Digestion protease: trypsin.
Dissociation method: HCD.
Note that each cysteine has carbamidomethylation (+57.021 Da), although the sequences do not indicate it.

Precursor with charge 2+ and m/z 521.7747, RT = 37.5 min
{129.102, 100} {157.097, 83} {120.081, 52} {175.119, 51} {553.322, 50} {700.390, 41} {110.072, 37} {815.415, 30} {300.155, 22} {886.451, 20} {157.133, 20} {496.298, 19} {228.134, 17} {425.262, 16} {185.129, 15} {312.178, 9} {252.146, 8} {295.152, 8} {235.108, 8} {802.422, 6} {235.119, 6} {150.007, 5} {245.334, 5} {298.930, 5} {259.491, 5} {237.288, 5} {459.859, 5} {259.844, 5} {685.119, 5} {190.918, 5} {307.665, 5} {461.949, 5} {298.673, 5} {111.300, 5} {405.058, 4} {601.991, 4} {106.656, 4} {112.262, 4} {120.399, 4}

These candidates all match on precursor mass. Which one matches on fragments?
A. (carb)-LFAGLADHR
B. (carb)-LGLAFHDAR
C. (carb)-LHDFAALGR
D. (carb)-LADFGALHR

Choice D ((carb)-LADFGALHR).

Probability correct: 99%
Peak assignments: 110.072 imm. H, 120.081 imm. F, 129.102 a1, 157.097 b1, 157.133 internal AL-28, 175.119 y1, 185.129 internal AL, 228.134 b2, 295.152 y2-17, 312.178 y2, 425.262 y3, 496.298 y4, 553.322 y5, 700.390 y6, 815.415 y7, 886.451 y8